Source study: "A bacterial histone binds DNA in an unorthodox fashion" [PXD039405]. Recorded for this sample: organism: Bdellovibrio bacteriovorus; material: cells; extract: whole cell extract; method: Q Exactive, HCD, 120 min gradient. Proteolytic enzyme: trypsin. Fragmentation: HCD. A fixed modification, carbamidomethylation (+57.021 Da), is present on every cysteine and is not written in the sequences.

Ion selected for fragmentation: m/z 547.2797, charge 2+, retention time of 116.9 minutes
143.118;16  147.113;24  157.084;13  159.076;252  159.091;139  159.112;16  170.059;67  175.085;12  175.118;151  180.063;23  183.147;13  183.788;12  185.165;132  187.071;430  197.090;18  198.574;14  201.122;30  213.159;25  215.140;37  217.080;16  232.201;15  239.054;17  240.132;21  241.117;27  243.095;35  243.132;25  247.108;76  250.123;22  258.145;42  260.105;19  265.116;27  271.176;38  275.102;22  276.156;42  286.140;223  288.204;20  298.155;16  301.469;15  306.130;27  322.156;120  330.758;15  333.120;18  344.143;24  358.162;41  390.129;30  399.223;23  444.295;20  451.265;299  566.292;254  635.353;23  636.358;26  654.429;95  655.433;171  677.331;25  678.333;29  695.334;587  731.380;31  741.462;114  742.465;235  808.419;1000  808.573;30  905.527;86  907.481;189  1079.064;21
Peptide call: DAVLEDYLR
Confidence: 0.99
Competing matches: none in contention
Modified residues: none
Formula: C48H76N12O17
Theoretical neutral mass: 1092.5451 Da
Explained intensity: 66%
Protein: Tyrosine protein phosphatase (B9G79_14630, A0A1Z3NB65)
Protein positions: 164-172
Protein's organism: Bdellovibrio bacteriovorus
Order not shown by the fragments: D1-A2
Fragment matches:
143.118;16[?]  147.113;24[?]  157.084;13[?]  159.076;252[a2]  159.091;139[?]  159.112;16[?]  170.059;67[?]  175.085;12[?]  175.118;151[y1]  180.063;23[?]  183.147;13[?]  183.788;12[?]  185.165;132[internal-VL-CO]  187.071;430[b2]  197.090;18[?]  198.574;14[?]  201.122;30[?]  213.159;25[internal-VL]  215.140;37[internal-LE-CO]  217.080;16[?]  232.201;15[?]  239.054;17[?]  240.132;21[?]  241.117;27[?]  243.095;35[?]  243.132;25[internal-LE]  247.108;76[?]  250.123;22[?]  258.145;42[a3]  260.105;19[?]  265.116;27[?]  271.176;38[y2-NH3]  275.102;22[?]  276.156;42[?]  286.140;223[b3]  288.204;20[y2]  298.155;16[?]  301.469;15[?]  306.130;27[?]  322.156;120[?]  330.758;15[?]  333.120;18[?]  344.143;24[?]  358.162;41[internal-LED]  390.129;30[?]  399.223;23[b4]  444.295;20[?]  451.265;299[y3]  566.292;254[y4]  635.353;23[?]  636.358;26[?]  654.429;95[?]  655.433;171[?]  677.331;25[?]  678.333;29[?]  695.334;587[y5]  731.380;31[?]  741.462;114[?]  742.465;235[?]  808.419;1000[y6]  808.573;30[?]  905.527;86[?]  907.481;189[y7]  1079.064;21[?]